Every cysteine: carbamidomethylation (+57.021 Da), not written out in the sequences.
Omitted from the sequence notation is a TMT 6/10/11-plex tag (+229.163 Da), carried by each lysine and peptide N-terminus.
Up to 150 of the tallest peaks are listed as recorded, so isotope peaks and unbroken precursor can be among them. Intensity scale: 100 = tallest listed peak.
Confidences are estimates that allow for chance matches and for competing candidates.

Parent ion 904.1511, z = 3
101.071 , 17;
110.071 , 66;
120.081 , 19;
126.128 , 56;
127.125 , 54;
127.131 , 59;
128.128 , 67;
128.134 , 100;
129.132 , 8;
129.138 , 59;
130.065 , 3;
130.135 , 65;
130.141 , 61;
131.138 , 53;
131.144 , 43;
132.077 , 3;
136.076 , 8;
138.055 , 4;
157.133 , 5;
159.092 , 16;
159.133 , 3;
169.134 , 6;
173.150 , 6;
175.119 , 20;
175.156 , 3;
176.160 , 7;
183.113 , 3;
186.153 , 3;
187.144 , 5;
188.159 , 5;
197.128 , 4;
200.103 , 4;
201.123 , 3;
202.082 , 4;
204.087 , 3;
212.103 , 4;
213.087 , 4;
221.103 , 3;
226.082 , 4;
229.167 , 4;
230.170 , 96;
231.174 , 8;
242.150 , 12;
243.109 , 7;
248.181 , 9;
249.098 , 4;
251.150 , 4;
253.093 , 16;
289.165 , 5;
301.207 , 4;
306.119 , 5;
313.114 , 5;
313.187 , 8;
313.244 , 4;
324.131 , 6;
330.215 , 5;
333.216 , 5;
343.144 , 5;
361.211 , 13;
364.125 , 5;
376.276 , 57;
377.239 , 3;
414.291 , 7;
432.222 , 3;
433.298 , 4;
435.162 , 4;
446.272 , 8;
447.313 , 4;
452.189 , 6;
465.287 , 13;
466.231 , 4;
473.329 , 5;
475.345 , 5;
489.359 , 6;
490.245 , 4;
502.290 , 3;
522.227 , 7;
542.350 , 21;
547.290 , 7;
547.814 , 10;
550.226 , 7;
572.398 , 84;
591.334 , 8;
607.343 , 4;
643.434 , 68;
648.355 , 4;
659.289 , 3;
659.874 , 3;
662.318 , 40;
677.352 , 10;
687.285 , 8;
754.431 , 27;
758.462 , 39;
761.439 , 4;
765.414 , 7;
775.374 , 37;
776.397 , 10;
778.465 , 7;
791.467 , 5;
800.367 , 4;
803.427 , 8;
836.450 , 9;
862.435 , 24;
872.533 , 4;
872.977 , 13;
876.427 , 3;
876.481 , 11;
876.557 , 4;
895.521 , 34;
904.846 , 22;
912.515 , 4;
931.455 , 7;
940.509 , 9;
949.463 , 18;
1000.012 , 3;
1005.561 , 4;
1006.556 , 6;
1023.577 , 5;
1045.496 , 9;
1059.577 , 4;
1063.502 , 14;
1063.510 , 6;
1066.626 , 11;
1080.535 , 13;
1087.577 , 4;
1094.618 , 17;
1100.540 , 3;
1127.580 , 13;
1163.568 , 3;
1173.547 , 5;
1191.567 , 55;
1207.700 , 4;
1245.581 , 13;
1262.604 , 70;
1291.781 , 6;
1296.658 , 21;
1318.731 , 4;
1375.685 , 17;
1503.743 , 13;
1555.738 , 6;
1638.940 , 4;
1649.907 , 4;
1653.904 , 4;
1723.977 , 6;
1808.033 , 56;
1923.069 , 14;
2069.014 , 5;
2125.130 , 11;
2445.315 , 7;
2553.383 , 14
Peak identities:
101.07 imm(Q)
110.07 imm(H)
126.13 tag reporter
127.13 tag reporter
127.13 tag reporter
128.13 tag reporter
128.13 tag reporter
129.13 tag reporter
129.14 tag reporter
130.14 tag reporter
130.14 tag reporter
131.14 tag reporter
131.14 tag reporter
159.09 imm(W)
169.13 internal PV-CO
183.11 internal LS-H2O
197.13 internal PV
200.10 internal QA
201.12 internal LS
202.08 internal SN
230.17 tag ion
231.17 tag ion 13C
242.15 internal IQ
243.11 internal NQ
253.09 internal HD
313.19 internal QAI
324.13 internal HDA
333.22 a1
361.21 b1
376.28 y1
452.19 internal AQHD
475.35 y2
547.29 b2
547.81 y8^2
572.40 y3
643.43 y4
659.87 y10-NH3^2
662.32 b3
758.46 y5
862.44 b5
872.98 y14-NH3^2
895.52 y6
931.46 b6-H2O
949.46 b6
1005.56 y7-H2O
1006.56 y7-NH3
1023.58 y7
1045.50 b7-H2O
1063.51 b7
1094.62 y8
1163.57 a8
1173.55 b8-H2O
1191.57 b8
1207.70 y9
1245.58 b9-NH3
1262.60 b9
1318.73 y10-NH3
1375.69 b10
1503.74 b11
Call: MWDLSSNQAIQIAQHDAPVK 99%
Modifications: only the fixed ones
Elemental formula: C114[13C]8H194N30[15N]2O35S
Precursor error: +0.0 ppm
Bond coverage: 18 of 19
Source protein: mRNA export factor RAE1 (RAE1, P78406)
Order not shown by the fragments: L4-S5

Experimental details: Sample source (organism): Homo sapiens. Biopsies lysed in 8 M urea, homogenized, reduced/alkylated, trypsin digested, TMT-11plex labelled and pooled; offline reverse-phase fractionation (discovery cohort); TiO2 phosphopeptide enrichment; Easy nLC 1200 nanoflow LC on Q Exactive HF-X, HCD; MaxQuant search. Recorded for this sample: material: esophageal biopsy; multiplexed: Barrett's esophagus, paired adjacent normal and non-Barrett's control biopsies. Protease for the digest: trypsin. The peptides were measured on Q Exactive HF-X. Processing: isotope clusters collapsed and converted to charge 1; other peaks left as measured.